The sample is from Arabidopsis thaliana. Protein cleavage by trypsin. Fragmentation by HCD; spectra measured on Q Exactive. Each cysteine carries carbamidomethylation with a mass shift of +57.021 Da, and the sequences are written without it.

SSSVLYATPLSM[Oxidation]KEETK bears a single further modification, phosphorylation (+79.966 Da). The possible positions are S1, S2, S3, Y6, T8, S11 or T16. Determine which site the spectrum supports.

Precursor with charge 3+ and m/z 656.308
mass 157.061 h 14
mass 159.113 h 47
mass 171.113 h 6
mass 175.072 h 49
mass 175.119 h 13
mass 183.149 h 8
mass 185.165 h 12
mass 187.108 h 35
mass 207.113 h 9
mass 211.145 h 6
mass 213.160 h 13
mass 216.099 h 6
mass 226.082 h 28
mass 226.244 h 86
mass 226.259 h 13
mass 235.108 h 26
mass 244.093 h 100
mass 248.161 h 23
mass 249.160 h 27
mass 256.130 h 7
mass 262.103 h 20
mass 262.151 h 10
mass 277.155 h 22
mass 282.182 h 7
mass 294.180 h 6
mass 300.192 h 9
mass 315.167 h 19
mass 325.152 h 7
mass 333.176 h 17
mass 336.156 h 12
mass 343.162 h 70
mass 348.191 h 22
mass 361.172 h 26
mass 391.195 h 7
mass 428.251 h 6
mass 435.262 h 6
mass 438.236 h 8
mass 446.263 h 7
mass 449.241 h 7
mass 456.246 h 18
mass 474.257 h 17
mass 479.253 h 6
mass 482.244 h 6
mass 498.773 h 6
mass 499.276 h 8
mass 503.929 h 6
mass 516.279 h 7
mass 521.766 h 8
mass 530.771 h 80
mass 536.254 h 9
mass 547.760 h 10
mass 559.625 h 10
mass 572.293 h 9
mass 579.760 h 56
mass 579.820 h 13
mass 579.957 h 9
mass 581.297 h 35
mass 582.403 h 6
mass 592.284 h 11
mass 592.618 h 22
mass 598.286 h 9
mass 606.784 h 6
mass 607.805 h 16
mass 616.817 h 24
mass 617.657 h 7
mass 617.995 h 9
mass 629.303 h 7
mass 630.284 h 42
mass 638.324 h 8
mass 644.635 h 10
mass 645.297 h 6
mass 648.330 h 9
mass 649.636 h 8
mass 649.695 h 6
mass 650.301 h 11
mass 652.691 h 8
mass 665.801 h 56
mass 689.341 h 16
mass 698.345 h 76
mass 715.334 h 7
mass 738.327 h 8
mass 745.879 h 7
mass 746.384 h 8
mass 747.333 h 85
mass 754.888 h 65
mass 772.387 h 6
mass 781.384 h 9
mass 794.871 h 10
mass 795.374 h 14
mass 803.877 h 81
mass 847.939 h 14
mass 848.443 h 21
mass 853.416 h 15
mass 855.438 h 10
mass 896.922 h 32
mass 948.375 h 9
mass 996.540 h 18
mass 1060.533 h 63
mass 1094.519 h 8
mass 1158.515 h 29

Modification at S11 explains y9++ at 579.760, y7 at 948.375 and y9 at 1158.515; modification at T8 does not. S11 fits y9++ at 579.760, y10++ at 630.284 and y11++ at 665.801; the alternative, Y6, fails to. Agreement with y2 at 248.161, y6++ at 391.195 and y6 at 781.384 is found for S11 but not for T16. The answer is S11, corresponding to SSSVLYATPLS[Phospho]M[Oxidation]KEETK.

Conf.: good
Annotated peaks:
ion	m/z
y2	248.16
y6	781.38
y6++	391.20
y7	948.38
y9	1158.52
y9++	579.76
y10++	630.28
y11++	665.80
y12++	747.33
y13++	803.88
y14++	853.42
y15++	896.92
y15+++	598.29
b2	175.07
b3	262.10
b4	361.17
b5	474.26
y8-H3PO4++	482.24
y9-H3PO4	1060.53
y9-CH4SO	1094.52
y9-H3PO4++	530.77
y9-CH4SO++	547.76
y10-H3PO4++	581.30
y11-H3PO4++	616.82
y12-H3PO4++	698.35
y12-CH4SO++	715.33
y12-H2O++	738.33
y13-H3PO4++	754.89
y13-H2O++	794.87
y15-H3PO4++	847.94
b2-H2O	157.06
b3-H2O	244.09
b4-H2O	343.16
b5-H2O	456.25
a4	333.18
a5	446.26
precursor-H2O+++	650.30
int. SV-CO	159.11
int. PL-CO	183.15
int. VL-CO	185.17
int. SV	187.11
int. YA-CO	207.11
int. PL	211.15
int. VL	213.16
int. YA	235.11
int. LY-CO	249.16
int. LY	277.16
int. SVL-H2O	282.18
int. SVL	300.19
int. YAT	336.16
int. LYA	348.19
int. LYAT	449.24
y13-H2O++ iso1	795.37
y15-H3PO4++ iso1	848.44